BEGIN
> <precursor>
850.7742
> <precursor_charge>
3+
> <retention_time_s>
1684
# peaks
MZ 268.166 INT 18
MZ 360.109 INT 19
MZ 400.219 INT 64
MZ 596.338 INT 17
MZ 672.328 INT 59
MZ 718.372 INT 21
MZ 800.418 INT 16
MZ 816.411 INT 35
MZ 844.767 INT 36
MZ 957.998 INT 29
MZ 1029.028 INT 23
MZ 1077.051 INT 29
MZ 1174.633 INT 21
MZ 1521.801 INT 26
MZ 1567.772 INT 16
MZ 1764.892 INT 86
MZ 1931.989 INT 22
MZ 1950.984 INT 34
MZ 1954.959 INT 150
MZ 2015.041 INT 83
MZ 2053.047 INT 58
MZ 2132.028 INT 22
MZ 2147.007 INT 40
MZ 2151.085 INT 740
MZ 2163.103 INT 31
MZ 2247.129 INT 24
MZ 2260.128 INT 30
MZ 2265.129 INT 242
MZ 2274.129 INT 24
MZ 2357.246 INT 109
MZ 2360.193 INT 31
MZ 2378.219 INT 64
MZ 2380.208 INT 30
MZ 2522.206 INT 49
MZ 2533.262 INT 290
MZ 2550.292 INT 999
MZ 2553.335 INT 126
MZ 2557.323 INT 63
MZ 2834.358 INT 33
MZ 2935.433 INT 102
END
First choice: ATLNPVW(+3.99)NETFVFNLKPGDVER
P(correct): 40%
Other possibilities: another sequence or form (60%)
Annotated peaks: 268.166 = b3-H2O, 400.219 = b4, 596.338 = b6, 672.328 = y6, 800.418 = y7, 844.767 = prec-H2O(3+), 1174.633 = y10, 1521.801 = y13, 1764.892 = y15, 1954.959 = y16, 2015.041 = b18-H2O, 2151.085 = y18, 2247.129 = b20, 2265.129 = y19, 2360.193 = y20-H2O, 2378.219 = y20, 2550.292 = prec

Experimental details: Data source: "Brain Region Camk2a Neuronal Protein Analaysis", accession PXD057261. Sample origin: Mus musculus. Sample conditions: extract: BONCAT-labelled protein enrichment (DBCO beads). The digestion used trypsin. Analysis was carried out on timsTOF Pro.